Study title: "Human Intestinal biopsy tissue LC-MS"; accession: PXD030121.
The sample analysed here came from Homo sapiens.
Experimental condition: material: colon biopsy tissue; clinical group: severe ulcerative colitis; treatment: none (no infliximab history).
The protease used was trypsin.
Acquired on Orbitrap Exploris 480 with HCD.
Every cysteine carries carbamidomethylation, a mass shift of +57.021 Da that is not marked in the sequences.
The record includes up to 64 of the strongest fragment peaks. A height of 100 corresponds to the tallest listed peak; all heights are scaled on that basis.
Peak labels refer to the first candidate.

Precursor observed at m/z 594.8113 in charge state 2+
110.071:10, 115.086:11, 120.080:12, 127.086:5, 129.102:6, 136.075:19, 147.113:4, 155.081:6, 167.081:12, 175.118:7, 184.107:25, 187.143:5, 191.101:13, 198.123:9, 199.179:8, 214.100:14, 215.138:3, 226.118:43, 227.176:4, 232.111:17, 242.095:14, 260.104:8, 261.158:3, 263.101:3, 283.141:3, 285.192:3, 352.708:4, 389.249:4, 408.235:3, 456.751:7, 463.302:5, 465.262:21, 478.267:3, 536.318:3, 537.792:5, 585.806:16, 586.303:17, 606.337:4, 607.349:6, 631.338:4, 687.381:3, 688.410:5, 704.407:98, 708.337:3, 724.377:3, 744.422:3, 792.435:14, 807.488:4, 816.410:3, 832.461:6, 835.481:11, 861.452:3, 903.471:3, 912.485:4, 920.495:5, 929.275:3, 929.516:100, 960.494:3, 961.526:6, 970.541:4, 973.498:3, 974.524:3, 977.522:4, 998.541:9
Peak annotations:
175.118 y1 +R
389.249 y3 +TL
536.318 y4 +F
607.349 y5 +A
704.407 y6 +P
352.708 y6^2+
832.461 y7 +Q
929.516 y8 +P
465.262 y8^2+
260.104 b2 +QM
687.381 y6-NH3
912.485 y8-NH3
456.751 y8-NH3^2+
242.095 b2-H2O
232.111 a2
585.806 precursor-H2O^2+
586.303 precursor-NH3^2+
187.143 TL-CO internal
198.123 PQ-CO internal
215.138 TL internal
226.118 PQ internal
120.080 imm. F
Proposed sequence: QMPQPAFTLR (confident)
Explained intensity: 61% | Backbone bonds with an ion: 7 of 9 | Measured neutral mass: 1187.608 Da | Order not shown by the fragments: Q1-M2, T8-L9